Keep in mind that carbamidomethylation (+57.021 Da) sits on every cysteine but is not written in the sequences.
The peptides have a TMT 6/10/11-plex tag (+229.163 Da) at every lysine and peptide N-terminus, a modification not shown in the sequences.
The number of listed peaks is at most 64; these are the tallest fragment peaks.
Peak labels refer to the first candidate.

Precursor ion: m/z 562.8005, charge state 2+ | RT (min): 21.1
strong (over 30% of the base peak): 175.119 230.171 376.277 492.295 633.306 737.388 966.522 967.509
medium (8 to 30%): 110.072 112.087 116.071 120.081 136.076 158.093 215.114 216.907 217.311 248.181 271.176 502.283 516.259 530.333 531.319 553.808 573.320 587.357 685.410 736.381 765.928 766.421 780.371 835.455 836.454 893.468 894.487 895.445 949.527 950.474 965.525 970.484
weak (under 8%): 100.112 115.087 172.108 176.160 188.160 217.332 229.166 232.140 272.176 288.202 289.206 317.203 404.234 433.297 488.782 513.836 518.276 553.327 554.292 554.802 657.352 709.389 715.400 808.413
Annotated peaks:
* 112.087 = imm. R-NH3
* 120.081 = imm. F
* 158.093 = y1-NH3
* 175.119 = y1
* 215.114 = y2-NH3
* 230.171 = tag ion
* 232.140 = y2
* 289.206 = a1
* 317.203 = b1
* 404.234 = b2
* 492.295 = y4
* 518.276 = b3
* 554.292 = parent-NH3^2
* 633.306 = b4
* 780.371 = b5
* 893.468 = b6
* 950.474 = b7
Likeliest peptide: SSNDFIGR (99%)
Elemental formula: C45[13C]4H78N13[15N]O16 | Precursor mass error: +3.5 ppm | Cleavages seen: 7 of 7 | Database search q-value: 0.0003 | Protein match: Synaptotagmin-17 (Syt17, Q62807) | Position in protein: 417-424 | Species: Rattus norvegicus | Measured neutral mass: 1123.586 Da | Residues whose order the peaks leave open: none

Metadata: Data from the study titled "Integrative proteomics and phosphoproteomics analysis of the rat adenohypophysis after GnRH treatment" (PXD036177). Organism of origin: Rattus norvegicus. Proteins were digested with trypsin. Fragmentation by HCD; spectra measured on Q Exactive HF.